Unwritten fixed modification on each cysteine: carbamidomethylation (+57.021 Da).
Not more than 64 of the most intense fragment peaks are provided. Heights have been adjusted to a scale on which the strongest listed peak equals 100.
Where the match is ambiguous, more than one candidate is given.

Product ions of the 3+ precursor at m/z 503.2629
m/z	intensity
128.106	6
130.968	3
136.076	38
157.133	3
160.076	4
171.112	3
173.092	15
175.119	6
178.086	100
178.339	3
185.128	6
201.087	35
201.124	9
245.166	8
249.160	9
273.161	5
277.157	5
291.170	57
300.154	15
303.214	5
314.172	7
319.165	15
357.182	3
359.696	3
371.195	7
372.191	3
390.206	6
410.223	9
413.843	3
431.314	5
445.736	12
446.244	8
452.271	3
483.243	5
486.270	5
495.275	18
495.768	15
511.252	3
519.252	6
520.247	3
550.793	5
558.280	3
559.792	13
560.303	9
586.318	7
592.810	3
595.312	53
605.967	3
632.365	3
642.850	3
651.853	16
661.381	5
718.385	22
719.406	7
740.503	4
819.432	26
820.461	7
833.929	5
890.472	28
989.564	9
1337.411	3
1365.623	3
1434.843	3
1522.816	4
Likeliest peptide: [+42.0106]-YLAEVATGDDKKR
Estimated probability: 99%
Alternatives: none found
Mods: acetylation on the N-terminus
Molecular formula: C65H106N18O23
Mass error: -0.6 ppm
Explained intensity: 76%
Bonds covered: 10 of 12
Source protein: 14-3-3 protein sigma (SFN, P31947)
Protein positions: 130-142
Taxon: Homo sapiens
Order not shown by the fragments: G8-D10
Peak identities: [(136.076, "imm. Y"), (157.133, "int(LA-CO)"), (171.112, "int(VA)"), (173.092, "int(AT)"), (175.119, "y1"), (178.086, "a1"), (185.128, "int(LA)"), (201.087, "int(AE)"), (291.170, "a2"), (300.154, "int(AEV)"), (303.214, "y2"), (314.172, "int(LAE)"), (319.165, "b2"), (359.696, "y6 2+"), (371.195, "int(AEVA)"), (372.191, "b3-H2O"), (390.206, "b3"), (410.223, "y7 2+"), (431.314, "y3"), (445.736, "y8 2+"), (486.270, "y9-H2O 2+"), (495.275, "y9 2+"), (519.252, "b4"), (550.793, "y10-H2O 2+"), (559.792, "y10 2+"), (595.312, "y11 2+"), (642.850, "y12-H2O 2+"), (651.853, "y12 2+"), (718.385, "y6"), (819.432, "y7"), (890.472, "y8")]

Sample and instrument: Sample species: Homo sapiens. The digesting enzyme was trypsin. MS/MS fragmentation: HCD.